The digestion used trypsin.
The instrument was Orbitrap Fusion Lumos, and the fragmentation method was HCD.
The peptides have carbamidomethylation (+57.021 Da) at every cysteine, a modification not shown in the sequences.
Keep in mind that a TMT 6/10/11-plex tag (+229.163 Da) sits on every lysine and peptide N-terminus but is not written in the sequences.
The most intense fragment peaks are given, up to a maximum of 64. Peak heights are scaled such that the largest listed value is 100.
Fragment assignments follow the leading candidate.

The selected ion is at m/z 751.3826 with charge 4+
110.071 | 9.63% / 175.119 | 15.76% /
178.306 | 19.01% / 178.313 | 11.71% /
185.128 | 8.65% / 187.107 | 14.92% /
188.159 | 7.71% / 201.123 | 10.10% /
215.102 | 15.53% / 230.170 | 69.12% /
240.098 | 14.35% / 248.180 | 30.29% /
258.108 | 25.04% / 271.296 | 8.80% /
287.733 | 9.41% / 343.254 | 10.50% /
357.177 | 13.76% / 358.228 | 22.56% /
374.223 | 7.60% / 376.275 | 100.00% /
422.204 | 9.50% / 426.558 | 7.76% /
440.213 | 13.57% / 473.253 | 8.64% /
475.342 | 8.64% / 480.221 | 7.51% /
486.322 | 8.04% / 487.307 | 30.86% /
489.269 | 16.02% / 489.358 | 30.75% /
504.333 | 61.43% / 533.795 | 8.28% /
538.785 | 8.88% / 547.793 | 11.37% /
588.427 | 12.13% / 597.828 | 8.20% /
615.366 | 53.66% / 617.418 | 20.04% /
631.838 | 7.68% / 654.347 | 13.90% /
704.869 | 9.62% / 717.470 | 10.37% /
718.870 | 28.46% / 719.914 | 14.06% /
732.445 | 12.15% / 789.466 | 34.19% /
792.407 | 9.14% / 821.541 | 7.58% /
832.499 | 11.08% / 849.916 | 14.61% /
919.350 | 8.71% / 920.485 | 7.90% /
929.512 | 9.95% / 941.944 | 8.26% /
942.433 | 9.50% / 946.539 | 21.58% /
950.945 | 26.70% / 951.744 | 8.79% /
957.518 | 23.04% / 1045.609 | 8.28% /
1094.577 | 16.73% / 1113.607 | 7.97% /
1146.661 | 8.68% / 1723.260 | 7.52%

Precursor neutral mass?
It is 3001.501 Da, since (m/z − 1.00728) × 4 gives that value.

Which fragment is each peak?
- 376.275: y1 +K
- 504.333: y2 +Q
- 617.418: y3 +L
- 732.445: y4 +D
- 789.466: y5 +G
- 374.223: b2 +GS
- 487.307: b3 +L
- 615.366: b4 +Q
- 957.518: b8
- 1094.577: b9 +H
- 547.793: b9^2+
- 654.347: b11^2+ +VN
- 718.870: b12^2+ +E
- 792.407: b13^2+ +F
- 849.916: b14^2+ +D
- 950.945: b16^2+ +SD
- 486.322: y2-H2O
- 538.785: b9-H2O^2+
- 941.944: b16-H2O^2+
- 942.433: b16-NH3^2+
- 187.107: internal DV-CO
- 201.123: internal SL
- 215.102: internal DV
- 357.177: internal DLQ
- 480.221: internal HVNE
- 110.071: immonium H
- 230.170: cleaved tag

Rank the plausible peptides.
- GSLQPGTSHVNEFDSDVDVGDLQK | firm

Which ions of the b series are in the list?
b2, b3, b4, b8, b9, b11, b12, b13, b14 and b16.

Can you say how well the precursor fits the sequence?
The expected m/z is 751.3831, making the error -0.7 ppm.

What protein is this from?
Pancreatic triacylglycerol lipase (Pnlip, Q6P8U6), residues 391 to 414.